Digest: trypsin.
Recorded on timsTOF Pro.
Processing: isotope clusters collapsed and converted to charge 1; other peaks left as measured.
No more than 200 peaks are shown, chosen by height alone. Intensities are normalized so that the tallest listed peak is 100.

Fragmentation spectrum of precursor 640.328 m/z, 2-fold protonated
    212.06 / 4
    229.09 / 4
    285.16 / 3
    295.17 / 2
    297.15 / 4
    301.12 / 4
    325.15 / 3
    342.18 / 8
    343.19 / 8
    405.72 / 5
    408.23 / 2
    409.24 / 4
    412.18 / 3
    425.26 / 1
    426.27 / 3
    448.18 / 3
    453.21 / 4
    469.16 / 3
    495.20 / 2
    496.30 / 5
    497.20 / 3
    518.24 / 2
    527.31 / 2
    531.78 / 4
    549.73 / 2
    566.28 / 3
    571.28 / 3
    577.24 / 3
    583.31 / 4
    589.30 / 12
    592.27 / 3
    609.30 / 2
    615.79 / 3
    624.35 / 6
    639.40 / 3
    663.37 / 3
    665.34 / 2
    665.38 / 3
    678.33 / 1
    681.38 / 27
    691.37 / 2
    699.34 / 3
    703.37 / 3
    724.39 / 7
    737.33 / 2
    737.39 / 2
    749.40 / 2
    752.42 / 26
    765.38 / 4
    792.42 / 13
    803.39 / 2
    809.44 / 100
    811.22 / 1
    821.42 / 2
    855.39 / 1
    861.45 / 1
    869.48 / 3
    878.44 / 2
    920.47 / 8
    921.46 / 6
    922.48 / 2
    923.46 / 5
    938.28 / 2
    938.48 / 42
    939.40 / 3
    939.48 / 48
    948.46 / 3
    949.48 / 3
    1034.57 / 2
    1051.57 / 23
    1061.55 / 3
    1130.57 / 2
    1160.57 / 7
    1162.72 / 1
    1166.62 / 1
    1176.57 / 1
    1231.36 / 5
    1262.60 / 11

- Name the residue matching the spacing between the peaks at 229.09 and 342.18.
  Subtraction gives 113.09, which matches the residue mass of leucine or isoleucine (L/I) (113.08).

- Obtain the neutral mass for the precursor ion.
  Computed: 1278.641 Da. Method: (m/z − 1.00728) × 2.

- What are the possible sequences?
  NNIEGAGQALHR
Chance of being right: 0.99

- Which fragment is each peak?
  y3+ = 425.26; y4+ = 496.30; y5+ = 624.35; y6+ = 681.38; y7+ = 752.42; y8+ = 809.44; y9+ = 938.48; y10+ = 1051.57; y11++ = 583.31; b2+ = 229.09; b3+ = 342.18; b9+ = 855.39; y3-NH3+ = 408.23; y8-NH3+ = 792.42; y9-H2O+ = 920.47; y9-NH3+ = 921.46; b2-NH3+ = 212.06; b3-NH3+ = 325.15; b4-H2O+ = 453.21; y9+ isotope = 939.48

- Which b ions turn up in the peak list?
  b2, b3 and b9.

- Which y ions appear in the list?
  y3, y4, y5, y6, y7, y8, y9, y10 and y11.